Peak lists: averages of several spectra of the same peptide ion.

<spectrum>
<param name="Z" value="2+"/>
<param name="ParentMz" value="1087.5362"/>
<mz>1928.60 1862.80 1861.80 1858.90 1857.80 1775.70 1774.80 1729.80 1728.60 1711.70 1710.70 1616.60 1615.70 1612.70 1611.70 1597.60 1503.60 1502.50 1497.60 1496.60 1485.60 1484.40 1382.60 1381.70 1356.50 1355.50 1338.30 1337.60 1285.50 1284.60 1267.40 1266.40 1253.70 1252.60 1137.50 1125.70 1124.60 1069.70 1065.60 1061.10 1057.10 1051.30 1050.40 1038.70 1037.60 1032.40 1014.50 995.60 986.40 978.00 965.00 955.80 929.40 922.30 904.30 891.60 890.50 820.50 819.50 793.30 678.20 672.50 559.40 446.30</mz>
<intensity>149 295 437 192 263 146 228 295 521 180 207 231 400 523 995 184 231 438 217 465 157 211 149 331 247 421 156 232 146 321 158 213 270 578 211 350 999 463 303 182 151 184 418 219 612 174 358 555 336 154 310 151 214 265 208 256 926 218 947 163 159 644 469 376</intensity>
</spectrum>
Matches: {"AIQSYDDEQSFAFLLEAVK": "99%"}
Elemental formula: C99H148N22O33; Cleavages seen: 15 of 18; Residues the ladder does not order: A1-I2, A17-K19
Identified fragments:
y10: 1124.60
y14: 1611.70
y7: 819.50
y8: 890.50
y6: 672.50
y9: 1037.60
y11: 1252.60
y17²⁺: 995.60
y14 M+1: 1612.70
b15: 1728.60
y5: 559.40
y13: 1496.60
b13: 1502.50
y16: 1861.80
b12: 1355.50
b9: 1050.40
b14: 1615.70
y4: 446.30
y10 M+1: 1125.70
y12: 1381.70
b11: 1284.60
y16 M+1: 1862.80
y11 M+1: 1253.70
b8: 922.30
b16: 1857.80
y8 M+1: 891.60
b12 M+1: 1356.50
b12-H2O: 1337.60
b13 M+1: 1503.60
b14 M+1: 1616.60
y15: 1774.80
y9 M+1: 1038.70
y7 M+1: 820.50
y13 M+1: 1497.60
b11-H2O: 1266.40
b10: 1137.50
b8-H2O: 904.30
b15-H2O: 1710.70
b16 M+1: 1858.90
b14-H2O: 1597.60
b9 M+1: 1051.30
b15-H2O M+1: 1711.70
b9-H2O: 1032.40
b7: 793.30
b6: 678.20
b11-H2O M+1: 1267.40
y12 M+1: 1382.60
y15 M+1: 1775.70
b11 M+1: 1285.50

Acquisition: The sample is from Schizosaccharomyces pombe. The fragments were produced by CID. MS2 resolution: low (0.5 m/z tolerance).